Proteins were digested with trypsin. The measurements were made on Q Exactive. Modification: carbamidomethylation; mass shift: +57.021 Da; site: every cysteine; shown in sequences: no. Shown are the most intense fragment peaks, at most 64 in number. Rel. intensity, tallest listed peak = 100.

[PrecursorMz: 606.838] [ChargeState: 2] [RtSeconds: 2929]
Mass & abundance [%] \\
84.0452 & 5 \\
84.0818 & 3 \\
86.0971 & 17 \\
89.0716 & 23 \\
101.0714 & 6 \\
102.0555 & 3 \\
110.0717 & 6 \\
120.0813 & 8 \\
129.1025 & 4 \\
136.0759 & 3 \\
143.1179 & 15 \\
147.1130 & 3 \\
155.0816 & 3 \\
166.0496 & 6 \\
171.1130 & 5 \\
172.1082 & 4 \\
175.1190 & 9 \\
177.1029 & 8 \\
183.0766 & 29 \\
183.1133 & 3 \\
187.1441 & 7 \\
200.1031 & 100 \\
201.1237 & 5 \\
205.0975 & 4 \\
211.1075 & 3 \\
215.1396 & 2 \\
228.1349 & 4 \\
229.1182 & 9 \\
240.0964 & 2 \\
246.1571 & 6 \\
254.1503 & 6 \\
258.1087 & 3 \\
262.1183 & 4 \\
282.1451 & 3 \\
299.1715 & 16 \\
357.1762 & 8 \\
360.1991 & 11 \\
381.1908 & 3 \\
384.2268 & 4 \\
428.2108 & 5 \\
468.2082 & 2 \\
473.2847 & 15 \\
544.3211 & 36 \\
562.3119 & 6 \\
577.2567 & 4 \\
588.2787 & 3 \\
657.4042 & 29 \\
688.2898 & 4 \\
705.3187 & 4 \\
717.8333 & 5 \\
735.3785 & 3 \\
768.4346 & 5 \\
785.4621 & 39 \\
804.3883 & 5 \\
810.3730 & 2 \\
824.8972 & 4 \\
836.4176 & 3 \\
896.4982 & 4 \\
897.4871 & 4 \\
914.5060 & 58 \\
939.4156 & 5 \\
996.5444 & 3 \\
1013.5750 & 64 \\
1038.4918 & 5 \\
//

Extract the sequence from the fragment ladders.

Precursor neutral mass is 1211.661 Da (m/z 606.838, charge state 2+).

y series | from C-terminus | start H2O + H+ (19.018):
y1 175.1190: +156.1012 = R
y2 246.1571: +71.0381 = A
y3 360.1991: +114.0420 = N
y4 473.2847: +113.0856 = L/I
y5 544.3211: +71.0364 = A
y6 657.4042: +113.0831 = L/I
y7 785.4621: +128.0579 = Q
y8 914.5060: +129.0439 = E
y9 1013.5750: +99.0690 = V
The gap from the last y ion to the whole peptide (MH+) is 199.09, which corresponds to perhaps A + Q (order unknown)

Here is the b series, read from the N-terminus and starting from a proton (1.007):
b2 200.1031: +199.0958 = perhaps A + Q (order unknown)
b3 299.1715: +99.0684 = V
b4 428.2108: +129.0393 = E

What the steps support is {199.0958}VEQLALNAR; they leave the rest open. L is written for L/I.

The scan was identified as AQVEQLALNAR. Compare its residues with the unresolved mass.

AQ weighs 199.096, for the gap of 199.0958.
Its calculated mass is 1211.662 Da, and the precursor gives 1211.661.

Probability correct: 99%
Assignments: immonium E-H2O at 84.0452; immonium L/I at 86.0971; immonium Q at 101.0714; immonium E at 102.0555; a2 at 172.1082; y1 at 175.1190; b2-NH3 at 183.0766; b2 at 200.1031; internal VE-CO at 201.1237; internal VE-H2O at 211.1075; internal QV at 228.1349; internal VE at 229.1182; internal EQ-H2O at 240.0964; y2 at 246.1571; internal EQ at 258.1087; b3-NH3 at 282.1451; b3 at 299.1715; internal QVE at 357.1762; y3 at 360.1991; b4 at 428.2108; y4 at 473.2847; y5 at 544.3211; y10-H2O++ at 562.3119; y6 at 657.4042; y7-NH3 at 768.4346; y7 at 785.4621; y8-H2O at 896.4982; y8-NH3 at 897.4871; y8 at 914.5060; y9-NH3 at 996.5444; y9 at 1013.5750
Probable second peptide in the scan: GFGFVQSNDGGK, charge 2, m/z 606.79; its peaks: y1 at 147.1130; b2 at 205.0975; b3 at 262.1183; y6 at 577.2567; y7 at 705.3187; y8 at 804.3883